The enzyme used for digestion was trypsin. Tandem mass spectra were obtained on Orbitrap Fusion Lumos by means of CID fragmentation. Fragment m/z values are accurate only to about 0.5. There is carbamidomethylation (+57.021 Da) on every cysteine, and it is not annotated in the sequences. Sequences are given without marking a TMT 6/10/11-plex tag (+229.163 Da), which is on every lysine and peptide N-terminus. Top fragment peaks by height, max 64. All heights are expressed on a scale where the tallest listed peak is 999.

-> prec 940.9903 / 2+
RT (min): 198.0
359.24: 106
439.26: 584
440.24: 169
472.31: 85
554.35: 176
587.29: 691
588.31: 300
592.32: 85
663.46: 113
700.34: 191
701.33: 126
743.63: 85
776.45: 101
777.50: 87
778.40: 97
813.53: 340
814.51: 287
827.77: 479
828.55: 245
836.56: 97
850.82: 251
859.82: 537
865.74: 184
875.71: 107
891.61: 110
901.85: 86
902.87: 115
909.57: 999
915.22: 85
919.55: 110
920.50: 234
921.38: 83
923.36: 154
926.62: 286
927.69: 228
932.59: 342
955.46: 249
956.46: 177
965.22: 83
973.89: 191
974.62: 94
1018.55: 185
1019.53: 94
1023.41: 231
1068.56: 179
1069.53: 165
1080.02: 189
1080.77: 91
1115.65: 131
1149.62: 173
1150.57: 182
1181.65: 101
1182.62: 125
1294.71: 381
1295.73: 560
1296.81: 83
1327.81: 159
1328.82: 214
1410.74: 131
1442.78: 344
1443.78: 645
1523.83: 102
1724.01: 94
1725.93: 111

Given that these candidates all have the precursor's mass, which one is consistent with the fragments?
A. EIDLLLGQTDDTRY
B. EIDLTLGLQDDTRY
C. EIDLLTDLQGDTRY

A
The matched b and y ions number 15 for A, 12 for B and 13 for C.

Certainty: almost certain, 99%
Assigned peaks: 359.24 (b1), 439.26 (y3), 440.24 (y3 M+1), 472.31 (b2), 554.35 (y4), 587.29 (b3), 588.31 (b3 M+1), 700.34 (b4), 813.53 (b5), 926.62 (b6), 955.46 (y8), 956.46 (y8 M+1), 1068.56 (y9), 1181.65 (y10), 1294.71 (y11), 1327.81 (b10), 1442.78 (b11)